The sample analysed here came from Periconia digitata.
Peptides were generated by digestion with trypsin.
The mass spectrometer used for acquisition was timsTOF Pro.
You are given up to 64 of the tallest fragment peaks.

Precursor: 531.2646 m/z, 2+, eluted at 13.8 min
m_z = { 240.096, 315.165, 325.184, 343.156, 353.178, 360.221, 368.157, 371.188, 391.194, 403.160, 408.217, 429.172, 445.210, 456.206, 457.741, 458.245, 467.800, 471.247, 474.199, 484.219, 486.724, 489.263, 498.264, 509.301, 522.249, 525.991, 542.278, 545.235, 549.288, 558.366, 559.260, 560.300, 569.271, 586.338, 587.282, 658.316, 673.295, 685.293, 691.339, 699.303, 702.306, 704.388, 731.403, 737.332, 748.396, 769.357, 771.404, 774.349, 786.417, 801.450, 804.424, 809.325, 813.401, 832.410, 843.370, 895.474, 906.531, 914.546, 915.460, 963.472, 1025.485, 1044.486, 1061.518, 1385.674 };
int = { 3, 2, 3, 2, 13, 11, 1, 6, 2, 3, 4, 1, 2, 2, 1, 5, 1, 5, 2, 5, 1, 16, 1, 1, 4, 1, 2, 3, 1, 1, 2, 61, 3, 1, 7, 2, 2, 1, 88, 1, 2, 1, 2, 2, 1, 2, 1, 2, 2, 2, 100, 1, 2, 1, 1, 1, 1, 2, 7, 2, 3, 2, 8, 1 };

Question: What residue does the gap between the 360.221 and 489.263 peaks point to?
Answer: The spacing of 129.042 matches glutamate (E), whose residue mass is 129.043.

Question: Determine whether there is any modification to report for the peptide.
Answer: No, none to report.

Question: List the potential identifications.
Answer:
#1 EQLMAEAAAK: near certain

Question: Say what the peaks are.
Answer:
- 240.096: b2-H2O
- 343.156: internal-AEAA
- 353.178: b3-H2O
- 360.221: y4
- 371.188: b3
- 403.160: internal-MAEA
- 445.210: internal-LMAE
- 457.741: y9-H2O++
- 484.219: b4-H2O
- 489.263: y5
- 560.300: y6
- 691.339: y7
- 702.306: b6
- 786.417: y8-H2O
- 804.424: y8
- 915.460: y9-NH3
- 1061.518: precursor

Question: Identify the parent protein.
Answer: J domain-containing protein (PDIGIT_LOCUS9133, A0A9W4UKR7), residues 477 to 486.

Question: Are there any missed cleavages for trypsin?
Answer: Zero.